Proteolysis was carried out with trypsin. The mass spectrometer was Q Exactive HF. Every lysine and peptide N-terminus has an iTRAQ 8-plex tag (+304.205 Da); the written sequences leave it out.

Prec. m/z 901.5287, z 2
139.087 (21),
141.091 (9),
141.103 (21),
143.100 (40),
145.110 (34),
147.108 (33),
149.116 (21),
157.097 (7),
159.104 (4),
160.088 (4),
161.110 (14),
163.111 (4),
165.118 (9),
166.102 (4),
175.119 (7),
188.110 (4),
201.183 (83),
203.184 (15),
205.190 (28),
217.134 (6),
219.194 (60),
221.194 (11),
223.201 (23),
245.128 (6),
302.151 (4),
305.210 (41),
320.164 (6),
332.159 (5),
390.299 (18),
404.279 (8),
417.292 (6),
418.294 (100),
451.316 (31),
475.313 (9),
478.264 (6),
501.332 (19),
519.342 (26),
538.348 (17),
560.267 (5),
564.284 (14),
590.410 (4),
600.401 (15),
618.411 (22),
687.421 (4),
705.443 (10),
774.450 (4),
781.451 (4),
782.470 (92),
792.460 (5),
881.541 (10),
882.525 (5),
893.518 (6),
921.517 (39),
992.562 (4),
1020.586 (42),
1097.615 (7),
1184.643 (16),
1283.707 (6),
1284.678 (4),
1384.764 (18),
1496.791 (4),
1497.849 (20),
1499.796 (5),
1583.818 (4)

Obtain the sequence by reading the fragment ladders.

The neutral mass is 1801.043 Da for the 2+ precursor at m/z 901.5287.

y series from the C-terminal end, starting value H2O + H+ (19.018):
y1 451.316: +432.298 = K(+304.21)
y2 538.348: +87.032 = S
y4 782.470: +244.122 = tentatively F + P, or L/I + M, order unknown
y5 881.541: +99.071 = V
y7 1097.615: +216.074 = tentatively C + L/I, or D + T, or E + S, order unknown
y8 1184.643: +87.028 = S
y9 1283.707: +99.064 = V
y10 1384.764: +101.057 = T
Interval from the last y ion to the full peptide (MH+): 417.29 = L/I with the terminal +304.21

b ions, from the N-terminus, starting at a proton (1.007):
b1 418.294: +417.287 = L/I with the terminal +304.21
b2 519.342: +101.048 = T
b3 618.411: +99.069 = V
b4 705.443: +87.032 = S
b6 921.517: +216.074 = tentatively C + L/I, or D + T, or E + S, order unknown
b7 1020.586: +99.069 = V

Partial sequence: LTVS(216.074 Da)V(244.122 Da)SK. Any L could be I.

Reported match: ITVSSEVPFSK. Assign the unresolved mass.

216.074 Da is SE, whose residues add up to 216.075.
244.122 Da is PF, whose residues add up to 244.121.
Its calculated mass is 1801.045 Da, and the precursor gives 1801.043.

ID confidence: very high
Annotation:
m/z 217.13: internal PF-CO
m/z 245.13: internal PF
m/z 305.21: tag ion
m/z 332.16: internal PFS
m/z 390.30: a1
m/z 418.29: b1
m/z 451.32: y1
m/z 501.33: b2-H2O
m/z 519.34: b2
m/z 538.35: y2
m/z 600.40: b3-H2O
m/z 618.41: b3
m/z 705.44: b4
m/z 782.47: y4
m/z 881.54: y5
m/z 893.52: a6
m/z 921.52: b6
m/z 992.56: y6-H2O
m/z 1020.59: b7
m/z 1097.62: y7
m/z 1184.64: y8
m/z 1283.71: y9
m/z 1384.76: y10